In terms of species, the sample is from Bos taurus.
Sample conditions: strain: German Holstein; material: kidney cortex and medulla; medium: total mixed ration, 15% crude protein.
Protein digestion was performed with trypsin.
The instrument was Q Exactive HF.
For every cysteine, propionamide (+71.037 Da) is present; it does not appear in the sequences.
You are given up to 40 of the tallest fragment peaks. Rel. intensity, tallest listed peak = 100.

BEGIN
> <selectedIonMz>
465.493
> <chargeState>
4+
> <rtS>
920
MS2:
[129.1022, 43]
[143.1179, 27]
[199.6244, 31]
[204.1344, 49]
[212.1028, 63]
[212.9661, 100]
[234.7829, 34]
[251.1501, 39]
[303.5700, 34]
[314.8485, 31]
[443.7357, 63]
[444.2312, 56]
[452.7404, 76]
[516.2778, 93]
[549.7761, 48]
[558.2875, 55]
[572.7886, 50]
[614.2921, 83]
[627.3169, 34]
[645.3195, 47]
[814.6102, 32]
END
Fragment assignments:
  204.1344 y2
  516.2778 y6
  645.3195 y7
  452.7404 b8++
  558.2875 b10++
  129.1022 y1-H2O
  443.7357 b8-H2O++
  444.2312 b8-NH3++
  549.7761 b10-NH3++
  212.1028 internal-PN
Peptide candidates:
1. QGHRPLSQPNVESGPAGK [0.90]
Modifications: none; Formula: C78H127N27O26; Calculated mass: 1857.9446 Da; Intensity explained: 54%; Cleavages seen: 5 of 17; Protein's organism: Bos taurus; Order taken from the database: Q1-Q8, P9-N10, S13-A16, G17-K18